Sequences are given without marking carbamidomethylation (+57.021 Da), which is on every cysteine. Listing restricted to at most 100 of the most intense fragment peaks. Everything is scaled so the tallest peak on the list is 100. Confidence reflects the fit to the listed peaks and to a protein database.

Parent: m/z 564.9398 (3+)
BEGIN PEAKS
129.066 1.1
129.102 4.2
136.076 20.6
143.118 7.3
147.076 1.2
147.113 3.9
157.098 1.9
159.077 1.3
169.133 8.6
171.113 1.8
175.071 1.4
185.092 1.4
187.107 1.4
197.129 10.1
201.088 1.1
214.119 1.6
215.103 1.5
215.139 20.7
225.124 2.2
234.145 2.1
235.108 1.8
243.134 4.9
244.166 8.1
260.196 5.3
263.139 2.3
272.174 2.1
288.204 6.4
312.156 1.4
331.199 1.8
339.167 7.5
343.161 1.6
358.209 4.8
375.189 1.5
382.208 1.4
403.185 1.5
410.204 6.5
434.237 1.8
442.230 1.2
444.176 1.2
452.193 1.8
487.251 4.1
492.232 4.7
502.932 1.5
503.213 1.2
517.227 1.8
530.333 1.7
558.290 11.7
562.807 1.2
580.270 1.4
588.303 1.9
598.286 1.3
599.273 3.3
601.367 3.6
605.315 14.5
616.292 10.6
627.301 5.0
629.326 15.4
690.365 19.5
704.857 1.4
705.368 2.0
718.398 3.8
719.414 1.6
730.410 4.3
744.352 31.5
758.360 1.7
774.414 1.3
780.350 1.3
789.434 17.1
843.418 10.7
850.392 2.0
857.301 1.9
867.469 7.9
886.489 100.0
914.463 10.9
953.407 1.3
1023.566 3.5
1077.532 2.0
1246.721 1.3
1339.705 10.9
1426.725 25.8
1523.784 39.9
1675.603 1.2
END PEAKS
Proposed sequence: SSDINVYAVDAAENPK (prob. 0.99)
Mass error: -1.6 ppm
Intensity explained: 29%
Bond coverage: 13 of 15
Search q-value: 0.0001
Source protein: Protein disulfide-isomerase A5 (LOC113493919, A0A7E5VHF2)
Species: Trichoplusia ni
Precursor neutral mass: 1691.798 Da
Assigned peaks: y_1 147.11, y_2 244.17, y_3 358.21, y_4 487.25, y_5 558.29, y_6 629.33, y_7 744.35, y_8 843.42, y_9 914.46, y_10 1077.53, b_2 175.07, b_4 403.19, b_5 517.23, b_6 616.29, b_8 850.39, y_1-18 129.10, b_6-18 598.29, b_6-17 599.27, a_2 147.08, a_4 375.19, a_6 588.30, int(DIN) 343.16, int(DINV) 442.23, Y immonium 136.08

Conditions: Species in the dataset: Spodoptera frugiperda and Trichoplusia ni. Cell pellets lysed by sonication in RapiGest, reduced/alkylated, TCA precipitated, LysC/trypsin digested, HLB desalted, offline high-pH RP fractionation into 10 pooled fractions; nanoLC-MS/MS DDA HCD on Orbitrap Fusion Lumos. Sample details: strain: High Five; material: cells; extract: tryptic peptides, high pH reversed-phase prefractionated; method: MaxQuant Andromeda peak list, HCD FTMS. Cleaved with trypsin. Fragment m/z values are singly charged equivalents where a charge could be assigned, and as recorded otherwise.